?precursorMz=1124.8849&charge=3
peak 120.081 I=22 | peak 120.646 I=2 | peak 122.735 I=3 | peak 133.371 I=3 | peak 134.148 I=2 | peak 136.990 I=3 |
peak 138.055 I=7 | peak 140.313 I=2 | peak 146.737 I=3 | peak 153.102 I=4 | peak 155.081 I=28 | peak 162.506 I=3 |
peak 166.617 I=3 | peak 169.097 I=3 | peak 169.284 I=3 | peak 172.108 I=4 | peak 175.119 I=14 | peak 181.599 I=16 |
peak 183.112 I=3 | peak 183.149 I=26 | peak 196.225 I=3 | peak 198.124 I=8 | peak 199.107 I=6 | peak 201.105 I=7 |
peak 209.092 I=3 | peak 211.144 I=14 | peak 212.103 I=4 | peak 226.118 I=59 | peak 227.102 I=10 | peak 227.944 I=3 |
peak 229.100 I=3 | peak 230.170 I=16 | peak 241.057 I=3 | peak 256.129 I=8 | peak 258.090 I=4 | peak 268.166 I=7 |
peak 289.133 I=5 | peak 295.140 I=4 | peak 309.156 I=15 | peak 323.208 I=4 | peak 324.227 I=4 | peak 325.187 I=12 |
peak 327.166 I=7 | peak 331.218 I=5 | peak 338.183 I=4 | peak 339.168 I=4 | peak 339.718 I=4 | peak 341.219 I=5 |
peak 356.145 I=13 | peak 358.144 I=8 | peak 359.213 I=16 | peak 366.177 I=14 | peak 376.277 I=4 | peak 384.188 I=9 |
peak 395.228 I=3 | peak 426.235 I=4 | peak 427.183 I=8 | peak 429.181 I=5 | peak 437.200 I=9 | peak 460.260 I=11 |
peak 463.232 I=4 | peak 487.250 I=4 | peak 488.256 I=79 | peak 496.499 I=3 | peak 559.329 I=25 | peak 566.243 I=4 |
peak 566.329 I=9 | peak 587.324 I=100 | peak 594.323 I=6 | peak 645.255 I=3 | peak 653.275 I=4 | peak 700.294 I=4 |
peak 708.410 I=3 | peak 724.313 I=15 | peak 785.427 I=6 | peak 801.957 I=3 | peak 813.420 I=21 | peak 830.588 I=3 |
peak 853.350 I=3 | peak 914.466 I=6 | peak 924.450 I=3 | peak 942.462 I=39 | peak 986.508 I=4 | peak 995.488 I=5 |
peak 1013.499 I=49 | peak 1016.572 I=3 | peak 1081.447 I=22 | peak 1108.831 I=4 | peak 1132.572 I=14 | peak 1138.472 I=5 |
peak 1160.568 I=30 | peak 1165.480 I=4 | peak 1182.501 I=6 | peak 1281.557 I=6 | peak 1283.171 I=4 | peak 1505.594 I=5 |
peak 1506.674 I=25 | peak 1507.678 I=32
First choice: [+229.1629]-EEVPEEAFPGATGPLLPQVTPMEASEMMR (prob. 0.99)
Precursor error: +1.1 ppm; Explained intensity: 80%; Bond coverage: 17 of 28; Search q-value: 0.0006; Species: Rattus norvegicus; Order not fixed by the main ion series: P4-E5, P9-L16, P17-Q18, P21-M22
Identified fragments:
ion	m/z
Imm-F	120.081
internal PG	155.081
y1	175.119
internal PL-CO	183.149
internal PQ-CO	198.124
internal TP	199.107
internal PM-CO	201.105
internal PE-H2O	209.092
internal PL	211.144
internal PQ	226.118
internal PE	227.102
internal PM	229.100
cleaved tag	230.170
internal TGP	256.129
internal GPL	268.166
y2-NH3	289.133
internal PLL	324.227
internal PQV	325.187
internal PGAT	327.166
a1	331.218
internal PEE	356.145
internal PME	358.144
b1	359.213
internal PGATG	384.188
internal PQVT	426.235
y7++	427.183
internal PMEA	429.181
y3	437.200
a2	460.260
b2	488.256
a3	559.329
y4	566.243
b3	587.324
internal PMEASE	645.255
y5	653.275
y6	724.313
a5	785.427
b5	813.420
y7	853.350
a6	914.466
b6-H2O	924.450
b6	942.462
b7-H2O	995.488
b7	1013.499
y9	1081.447
a8	1132.572
b8	1160.568
y10	1182.501
y11	1281.557
y13	1506.674
y13 isotope	1507.678

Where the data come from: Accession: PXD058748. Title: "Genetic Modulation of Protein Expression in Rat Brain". The sample under study is from Rattus norvegicus. The sample: material: whole brain. The digest was prepared with trypsin. These are HCD spectra acquired on Orbitrap Fusion.